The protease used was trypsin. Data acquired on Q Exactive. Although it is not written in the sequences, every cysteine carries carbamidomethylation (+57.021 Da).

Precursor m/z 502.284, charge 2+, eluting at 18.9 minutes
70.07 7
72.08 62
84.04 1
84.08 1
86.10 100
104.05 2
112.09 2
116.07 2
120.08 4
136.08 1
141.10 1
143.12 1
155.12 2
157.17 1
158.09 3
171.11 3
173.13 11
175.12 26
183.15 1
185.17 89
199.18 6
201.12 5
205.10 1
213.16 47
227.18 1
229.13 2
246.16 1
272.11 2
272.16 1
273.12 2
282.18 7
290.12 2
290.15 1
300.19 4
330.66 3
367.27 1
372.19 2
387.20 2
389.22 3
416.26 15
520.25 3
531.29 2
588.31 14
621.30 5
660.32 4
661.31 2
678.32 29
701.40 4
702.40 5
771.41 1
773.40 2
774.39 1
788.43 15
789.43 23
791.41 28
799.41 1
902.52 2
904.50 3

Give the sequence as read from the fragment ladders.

With m/z 502.284 and charge 2+, the precursor has a neutral mass of 1002.553 Da.

Reading the y ions from the C-terminus, with water plus a proton (19.018) as the start:
y1 175.12: +156.10 = R
y2 290.15: +115.03 = D
y3 389.22: +99.07 = V
y4 520.25: +131.03 = M
y5 621.30: +101.05 = T
y6 678.32: +57.02 = G
y7 791.41: +113.09 = L/I
y8 904.50: +113.09 = L/I
Subtract the last y ion from the whole peptide (MH+): 99.06 = V

Peptide match VLIGTMVDR; calc. mass 1002.553 Da. The steps do not tell L from I, so the letters chosen there are not shown by the ladders.

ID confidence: 99%
Labelled peaks:
imm(V): 72.08
imm(L/I): 86.10
imm(M): 104.05
imm(R-NH3): 112.09
IG-CO internal: 143.12
y1-NH3: 158.09
IG internal: 171.11
y1: 175.12
a2: 185.17
LI-CO internal: 199.18
b2: 213.16
LI internal: 227.18
GTM-H2O internal: 272.11
IGT internal: 272.16
y2-NH3: 273.12
GTM internal: 290.12
y2: 290.15
y6-H2O^2+: 330.66
y3-NH3: 372.19
y7-H2O^2+: 387.20
y3: 389.22
y4: 520.25
y5: 621.30
y6-H2O: 660.32
y6: 678.32
y7-H2O: 773.40
y7-NH3: 774.39
y7: 791.41
y8: 904.50
Probable second peptide in the scan: VLSIGDGIAR/2 at m/z 500.79, with y2 246.16, b3 300.19, y4 416.26, y5 531.29, y6 588.31, y7 701.40, y8 788.43